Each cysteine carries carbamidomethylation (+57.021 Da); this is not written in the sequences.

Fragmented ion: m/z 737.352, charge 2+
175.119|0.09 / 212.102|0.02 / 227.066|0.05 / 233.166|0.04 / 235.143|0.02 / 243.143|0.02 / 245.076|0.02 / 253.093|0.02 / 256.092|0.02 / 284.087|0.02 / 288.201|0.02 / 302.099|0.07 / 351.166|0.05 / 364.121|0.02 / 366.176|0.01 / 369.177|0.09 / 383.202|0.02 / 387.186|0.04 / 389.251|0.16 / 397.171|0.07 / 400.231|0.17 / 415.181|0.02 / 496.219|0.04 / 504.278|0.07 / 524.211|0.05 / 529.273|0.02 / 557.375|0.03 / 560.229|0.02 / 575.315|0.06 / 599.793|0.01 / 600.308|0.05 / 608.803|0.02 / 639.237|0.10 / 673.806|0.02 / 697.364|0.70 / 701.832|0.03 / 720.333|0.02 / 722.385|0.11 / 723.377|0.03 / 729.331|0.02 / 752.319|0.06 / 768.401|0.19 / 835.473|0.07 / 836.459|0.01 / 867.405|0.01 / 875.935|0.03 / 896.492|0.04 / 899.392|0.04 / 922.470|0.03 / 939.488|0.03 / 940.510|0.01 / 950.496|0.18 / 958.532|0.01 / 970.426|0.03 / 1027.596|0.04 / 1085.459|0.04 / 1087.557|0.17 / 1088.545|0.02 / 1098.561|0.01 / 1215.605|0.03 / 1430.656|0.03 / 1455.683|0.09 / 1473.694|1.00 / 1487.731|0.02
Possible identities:
#1 AGEEHDIFAN(+0.98)TLR 0.99
Theoretical neutral mass: 1472.6896 Da
Order not shown by the fragments: G2-E3
Peak identities: 175.119 [y1]; 288.201 [y2]; 366.176 [int(HDI)]; 389.251 [y3]; 496.219 [a5]; 504.278 [y4]; 524.211 [b5]; 575.315 [y5]; 599.793 [y10-H2O 2+]; 608.803 [y10 2+]; 639.237 [b6]; 701.832 [y12 2+]; 722.385 [y6]; 752.319 [b7]; 835.473 [y7]; 899.392 [b8]; 950.496 [y8]; 970.426 [b9]; 1085.459 [b10]; 1087.557 [y9]; 1473.694 [p]

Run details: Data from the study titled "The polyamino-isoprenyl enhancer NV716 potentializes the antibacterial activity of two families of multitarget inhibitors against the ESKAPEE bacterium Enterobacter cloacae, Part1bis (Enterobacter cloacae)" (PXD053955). The sample is from Enterobacter cloacae. Digestion enzyme: trypsin. Tandem mass spectra were obtained on Q Exactive Plus. Fragment peaks have been charge-reduced to 1+ wherever their charge could be determined.